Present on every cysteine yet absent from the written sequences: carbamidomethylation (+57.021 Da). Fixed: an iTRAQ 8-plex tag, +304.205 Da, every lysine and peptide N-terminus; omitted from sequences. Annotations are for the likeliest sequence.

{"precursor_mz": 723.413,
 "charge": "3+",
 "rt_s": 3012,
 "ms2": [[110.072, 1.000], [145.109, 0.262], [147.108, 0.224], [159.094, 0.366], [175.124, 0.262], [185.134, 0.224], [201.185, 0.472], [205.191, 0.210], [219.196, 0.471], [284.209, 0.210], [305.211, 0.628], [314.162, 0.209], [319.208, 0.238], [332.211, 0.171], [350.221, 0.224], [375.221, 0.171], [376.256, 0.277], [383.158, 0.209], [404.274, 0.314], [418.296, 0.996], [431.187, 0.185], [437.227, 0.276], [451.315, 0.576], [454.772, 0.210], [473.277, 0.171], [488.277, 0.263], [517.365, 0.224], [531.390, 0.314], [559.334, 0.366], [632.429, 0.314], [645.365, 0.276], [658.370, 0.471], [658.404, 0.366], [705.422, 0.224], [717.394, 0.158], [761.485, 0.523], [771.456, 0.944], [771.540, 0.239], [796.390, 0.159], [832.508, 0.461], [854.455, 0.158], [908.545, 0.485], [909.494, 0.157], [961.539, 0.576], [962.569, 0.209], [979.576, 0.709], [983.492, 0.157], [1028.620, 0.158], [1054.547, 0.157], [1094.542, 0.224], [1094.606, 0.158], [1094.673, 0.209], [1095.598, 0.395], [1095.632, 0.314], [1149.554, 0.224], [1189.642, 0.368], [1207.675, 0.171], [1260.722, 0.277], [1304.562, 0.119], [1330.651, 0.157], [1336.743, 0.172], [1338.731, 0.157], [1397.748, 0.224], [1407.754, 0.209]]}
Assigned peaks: 488.277 = y4 | 908.545 = y8 | 454.772 = y8++ | 979.576 = y9 +A | 1094.606 = y10 +D | 1207.675 = y11 +I | 1336.743 = y12 +E | 1407.754 = y13 +A | 418.296 = b1 +I | 531.390 = b2 +L | 632.429 = b3 +T | 761.485 = b4 +E | 832.508 = b5 +A | 961.539 = b6 +E | 1189.642 = b8 +ID | 1260.722 = b9 +A | 1397.748 = b10 +H | 350.221 = HLV internal | 110.072 = Imm-H | 305.211 = whole tag
Best hit: ILTEAEIDAHLVALAER (99%)
Modifications: only the fixed ones
Molecular formula: C89[13C]7H162N25[15N]O30
Theoretical neutral mass: 2167.2155 Da
Explained intensity: 41%
Bonds covered: 11 of 16
Taxon: Felis catus
Neutral mass: 2167.217 Da
Order not fixed by the main ion series: L11-A13, L14-R17

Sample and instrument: Sample: Felis catus. Experimental condition: time: 7 days post-infection. Proteolysis was carried out with trypsin. The spectra were recorded on TripleTOF 5600.